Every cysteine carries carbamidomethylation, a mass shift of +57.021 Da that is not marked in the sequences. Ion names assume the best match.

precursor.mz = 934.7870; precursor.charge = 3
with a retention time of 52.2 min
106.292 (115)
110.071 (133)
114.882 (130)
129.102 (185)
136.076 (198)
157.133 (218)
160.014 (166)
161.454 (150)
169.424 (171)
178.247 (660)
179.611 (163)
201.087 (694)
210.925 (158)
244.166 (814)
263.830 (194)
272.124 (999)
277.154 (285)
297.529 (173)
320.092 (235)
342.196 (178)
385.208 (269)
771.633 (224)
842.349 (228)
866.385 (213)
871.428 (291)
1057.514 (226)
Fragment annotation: 244.17 = y2 | 201.09 = b2 | 272.12 = b3 | 385.21 = b4 | 129.10 = y1-H2O | 277.15 = int(IY) | 320.09 = int(GDM(+15.99)) | 110.07 = H immonium | 136.08 = Y immonium
Peptide: AEAIYLLGDM(+15.99)FDFWDEYKHVVPK
Match confidence: 60%
Precursor neutral mass: 2801.339 Da

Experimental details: The material is from Prevotella intermedia ATCC 25611 = DSM 20706. Prevotella intermedia was fractionated into membrane, soluble, detergent-extracted inner membrane and outer membrane vesicle samples to characterise its O-glycoproteome. Some membrane and vesicle samples were partially deglycosylated with trifluoromethanesulfonic acid. Proteins were separated by SDS-PAGE into 12 gel segments, digested and analysed by LC-MS/MS. Sample details: strain: ATCC 25611. Digestion was done with trypsin. These spectra were measured on Orbitrap Fusion Lumos.